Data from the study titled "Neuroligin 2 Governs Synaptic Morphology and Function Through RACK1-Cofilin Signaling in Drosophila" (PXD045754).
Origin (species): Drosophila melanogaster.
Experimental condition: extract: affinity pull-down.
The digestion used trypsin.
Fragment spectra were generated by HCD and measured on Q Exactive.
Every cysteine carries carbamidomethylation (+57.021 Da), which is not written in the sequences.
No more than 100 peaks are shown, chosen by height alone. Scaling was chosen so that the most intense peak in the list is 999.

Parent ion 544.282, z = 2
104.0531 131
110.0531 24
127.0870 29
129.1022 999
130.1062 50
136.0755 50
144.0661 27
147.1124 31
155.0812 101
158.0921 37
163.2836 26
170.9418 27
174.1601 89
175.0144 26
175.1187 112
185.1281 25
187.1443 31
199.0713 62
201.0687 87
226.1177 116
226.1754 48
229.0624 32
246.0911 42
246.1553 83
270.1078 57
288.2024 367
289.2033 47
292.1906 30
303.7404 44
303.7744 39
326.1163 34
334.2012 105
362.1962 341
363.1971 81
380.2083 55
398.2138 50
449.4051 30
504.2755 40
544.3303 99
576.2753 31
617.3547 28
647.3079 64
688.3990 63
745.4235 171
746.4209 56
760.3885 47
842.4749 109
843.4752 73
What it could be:
#1 MNPGALTDLR | almost certain
Formula: C45H78N14O15S; Theoretical neutral mass: 1086.5492 Da; Cleavages seen: 7 of 9; Observed mass: 1086.549 Da; Stretches of unproven order: M1-N2, T7-D8
Annotation: y1 (175.1187), y2 (288.2024), y4 (504.2755), y5 (617.3547), y6 (688.3990), y7 (745.4235), y8 (842.4749), b2 (246.0911), y1-NH3 (158.0921), b2-NH3 (229.0624), b3-NH3 (326.1163), int. PGA (226.1177), imm(M) (104.0531), y2 13C (289.2033), y7 13C (746.4209), y8 13C (843.4752)